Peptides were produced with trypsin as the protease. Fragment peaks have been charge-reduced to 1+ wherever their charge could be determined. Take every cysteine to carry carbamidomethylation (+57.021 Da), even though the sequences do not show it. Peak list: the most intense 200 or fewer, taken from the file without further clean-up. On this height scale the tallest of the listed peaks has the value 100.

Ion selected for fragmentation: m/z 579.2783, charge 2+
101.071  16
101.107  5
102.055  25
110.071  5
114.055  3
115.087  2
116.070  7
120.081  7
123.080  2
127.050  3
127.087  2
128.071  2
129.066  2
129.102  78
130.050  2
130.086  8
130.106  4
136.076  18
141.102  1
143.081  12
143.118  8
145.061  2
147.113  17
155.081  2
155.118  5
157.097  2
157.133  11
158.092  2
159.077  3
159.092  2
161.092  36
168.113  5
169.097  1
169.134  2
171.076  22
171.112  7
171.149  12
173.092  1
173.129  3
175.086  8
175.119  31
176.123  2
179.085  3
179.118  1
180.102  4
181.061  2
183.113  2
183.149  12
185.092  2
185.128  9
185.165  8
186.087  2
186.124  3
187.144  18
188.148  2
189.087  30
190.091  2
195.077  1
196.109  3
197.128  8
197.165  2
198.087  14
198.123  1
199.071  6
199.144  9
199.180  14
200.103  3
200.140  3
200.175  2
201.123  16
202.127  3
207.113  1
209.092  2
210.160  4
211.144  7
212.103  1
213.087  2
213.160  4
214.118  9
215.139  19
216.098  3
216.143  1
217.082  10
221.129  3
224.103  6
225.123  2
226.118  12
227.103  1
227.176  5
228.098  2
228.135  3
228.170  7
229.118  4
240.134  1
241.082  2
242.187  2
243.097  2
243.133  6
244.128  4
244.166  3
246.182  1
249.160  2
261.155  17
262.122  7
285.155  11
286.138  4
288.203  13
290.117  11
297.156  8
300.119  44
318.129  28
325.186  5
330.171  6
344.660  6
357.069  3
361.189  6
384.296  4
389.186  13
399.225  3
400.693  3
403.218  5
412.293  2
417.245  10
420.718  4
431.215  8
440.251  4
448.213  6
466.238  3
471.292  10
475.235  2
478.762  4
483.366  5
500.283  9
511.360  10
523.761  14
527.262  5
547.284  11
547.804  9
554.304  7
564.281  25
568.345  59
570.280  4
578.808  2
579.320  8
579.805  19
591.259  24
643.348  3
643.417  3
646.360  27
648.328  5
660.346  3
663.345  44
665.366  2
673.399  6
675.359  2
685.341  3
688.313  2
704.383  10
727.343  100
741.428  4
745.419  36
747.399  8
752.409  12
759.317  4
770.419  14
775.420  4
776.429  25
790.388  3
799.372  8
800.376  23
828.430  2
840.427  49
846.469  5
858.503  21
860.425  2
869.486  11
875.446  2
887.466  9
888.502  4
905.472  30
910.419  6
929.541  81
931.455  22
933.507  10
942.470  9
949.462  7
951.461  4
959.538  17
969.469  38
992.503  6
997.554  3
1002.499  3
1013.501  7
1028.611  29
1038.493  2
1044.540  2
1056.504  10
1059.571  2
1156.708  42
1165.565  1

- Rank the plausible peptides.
  TSEIYM[Oxidation]EIR
ID confidence: near certain, 99%

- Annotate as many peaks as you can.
  102.06 (imm(E)) | 136.08 (imm(Y)) | 158.09 (y(1)-NH3) | 161.09 (a(2)) | 171.08 (b(2)-H2O) | 175.12 (y(1)) | 176.12 (y(1) M+1) | 189.09 (b(2)) | 190.09 (b(2) M+1) | 288.20 (y(2)) | 300.12 (b(3)-H2O) | 318.13 (b(3)) | 403.22 (a(4)) | 417.25 (y(3)) | 420.72 (y(6) 2+) | 431.22 (b(4)) | 500.28 (y(4)-CH4SO) | 564.28 (y(4)) | 663.35 (y(5)-CH4SO) | 727.34 (y(5)) | 776.43 (y(6)-CH4SO) | 840.43 (y(6)) | 905.47 (y(7)-CH4SO) | 951.46 (y(7)-H2O) | 969.47 (y(7)) | 992.50 (y(8)-CH4SO) | 1038.49 (y(8)-H2O) | 1056.50 (y(8))

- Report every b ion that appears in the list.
  b2, b3 and b4.